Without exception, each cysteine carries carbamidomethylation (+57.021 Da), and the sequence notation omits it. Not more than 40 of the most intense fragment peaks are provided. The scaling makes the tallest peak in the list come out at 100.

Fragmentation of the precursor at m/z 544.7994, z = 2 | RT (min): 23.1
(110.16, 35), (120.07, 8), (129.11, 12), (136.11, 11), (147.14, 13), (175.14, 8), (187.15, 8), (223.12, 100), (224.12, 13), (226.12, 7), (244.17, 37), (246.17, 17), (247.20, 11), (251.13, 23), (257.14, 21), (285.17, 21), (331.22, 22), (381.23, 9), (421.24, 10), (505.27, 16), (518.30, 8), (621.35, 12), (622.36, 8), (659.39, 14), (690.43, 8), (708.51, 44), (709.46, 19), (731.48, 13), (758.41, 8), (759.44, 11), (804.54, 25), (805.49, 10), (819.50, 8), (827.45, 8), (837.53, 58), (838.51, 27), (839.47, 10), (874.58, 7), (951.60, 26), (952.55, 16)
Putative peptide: HFNFIVSPK
Est. probability: 0.99
Calculated mass: 1087.5815 Da
Mass error: +2.6 ppm
Species: Nitrosopumilus maritimus
Measured neutral mass: 1087.584 Da
Residues the ladder does not order: F4-I5
Explained peaks:
ion	m/z
imm. F	120.07
y1-H2O	129.11
y1	147.14
y2-H2O	226.12
y2	244.17
a2	257.14
b2	285.17
y3	331.22
b3-H2O	381.23
a4	518.30
b5	659.39
y6	690.43
b6	758.41
y7	804.54
y7+i	805.49
b7-H2O	827.45
y8	951.60
y8+i	952.55

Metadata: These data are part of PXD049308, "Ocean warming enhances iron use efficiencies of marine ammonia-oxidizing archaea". Sampled organism(s): Nitrosopumilus maritimus SCM1. The protease here was trypsin. Measured on Orbitrap Fusion. Fragment masses are of low resolution, good to about 0.5 m/z.